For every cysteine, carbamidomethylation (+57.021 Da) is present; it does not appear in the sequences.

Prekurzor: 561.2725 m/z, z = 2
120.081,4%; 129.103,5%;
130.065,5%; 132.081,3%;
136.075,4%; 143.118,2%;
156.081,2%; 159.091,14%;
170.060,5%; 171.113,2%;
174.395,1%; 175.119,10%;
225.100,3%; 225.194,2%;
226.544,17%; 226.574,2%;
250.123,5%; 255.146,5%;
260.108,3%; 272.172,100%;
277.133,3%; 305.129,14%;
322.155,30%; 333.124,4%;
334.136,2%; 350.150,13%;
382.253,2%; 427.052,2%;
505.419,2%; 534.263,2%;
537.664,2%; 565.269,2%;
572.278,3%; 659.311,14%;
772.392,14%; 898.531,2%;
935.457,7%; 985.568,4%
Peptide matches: {"WYISGAGDPR": "99%"}
Modified residues: none
Molecular formula: C51H72N14O15
Mass error: +0.3 ppm
Backbone bonds with an ion: 6 of 9
Order taken from the database: G5-D8
Ions assigned: 136.075 [immonium Y], 159.091 [immonium W], 175.119 [y1], 255.146 [y2-NH3], 272.172 [y2], 322.155 [a2], 350.150 [b2], 572.278 [y6], 659.311 [y7], 772.392 [y8], 935.457 [y9]

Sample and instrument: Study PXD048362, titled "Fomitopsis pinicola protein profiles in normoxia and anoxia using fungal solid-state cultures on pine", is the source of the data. Sampled organism(s): Fomitopsis pinicola. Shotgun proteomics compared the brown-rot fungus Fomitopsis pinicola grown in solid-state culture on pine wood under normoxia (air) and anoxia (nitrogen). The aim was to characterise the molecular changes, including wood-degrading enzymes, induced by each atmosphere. The peptides come from proteins digested with trypsin. Data were collected on Orbitrap Exploris 480.